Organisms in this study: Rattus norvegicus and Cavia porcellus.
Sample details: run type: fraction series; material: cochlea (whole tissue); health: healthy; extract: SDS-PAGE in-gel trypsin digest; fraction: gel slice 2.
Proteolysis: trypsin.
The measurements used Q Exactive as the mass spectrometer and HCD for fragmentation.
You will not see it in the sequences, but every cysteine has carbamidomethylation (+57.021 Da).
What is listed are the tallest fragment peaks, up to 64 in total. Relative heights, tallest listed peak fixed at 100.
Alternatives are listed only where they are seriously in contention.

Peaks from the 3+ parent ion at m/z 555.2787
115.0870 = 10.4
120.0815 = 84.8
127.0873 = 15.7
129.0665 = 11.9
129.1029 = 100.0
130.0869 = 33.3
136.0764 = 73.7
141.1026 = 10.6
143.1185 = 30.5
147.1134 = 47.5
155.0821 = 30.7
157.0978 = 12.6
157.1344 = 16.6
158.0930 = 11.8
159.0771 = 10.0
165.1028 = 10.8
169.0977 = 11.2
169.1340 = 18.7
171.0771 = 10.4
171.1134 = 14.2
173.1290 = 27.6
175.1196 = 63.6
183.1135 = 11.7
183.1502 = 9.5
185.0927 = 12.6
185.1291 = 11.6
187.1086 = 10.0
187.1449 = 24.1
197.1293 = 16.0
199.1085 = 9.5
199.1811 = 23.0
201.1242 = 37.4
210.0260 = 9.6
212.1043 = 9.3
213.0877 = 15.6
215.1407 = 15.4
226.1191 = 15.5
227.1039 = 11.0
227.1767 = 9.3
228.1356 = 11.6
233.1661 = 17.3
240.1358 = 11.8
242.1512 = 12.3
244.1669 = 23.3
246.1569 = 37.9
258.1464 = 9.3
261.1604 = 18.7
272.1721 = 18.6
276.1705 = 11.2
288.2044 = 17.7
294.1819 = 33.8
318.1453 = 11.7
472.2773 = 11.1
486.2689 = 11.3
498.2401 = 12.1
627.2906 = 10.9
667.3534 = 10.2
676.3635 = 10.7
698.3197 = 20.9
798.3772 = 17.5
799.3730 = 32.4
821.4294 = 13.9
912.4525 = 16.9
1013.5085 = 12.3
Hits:
#1 VAPGYYTLTAEHDAR, probability 0.99
PTMs: none
Chemical formula: C74H110N20O24
Explained intensity: 28%
Bonds covered: 9 of 14
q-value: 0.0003
Organism: Cavia porcellus
Precursor neutral mass: 1662.814 Da
Residues whose order the peaks leave open: V1-A2, P3-Y6, H12-D13
Fragment ions: Y immonium (136.0764) | a2 (143.1185) | y1-NH3 (158.0930) | b2 (171.1134) | y1 (175.1196) | internal-APG (226.1191) | y2 (246.1569) | internal-PGY (318.1453) | y4 (498.2401) | y5 (627.2906) | y6 (698.3197) | y7 (799.3730) | y8 (912.4525) | y9 (1013.5085)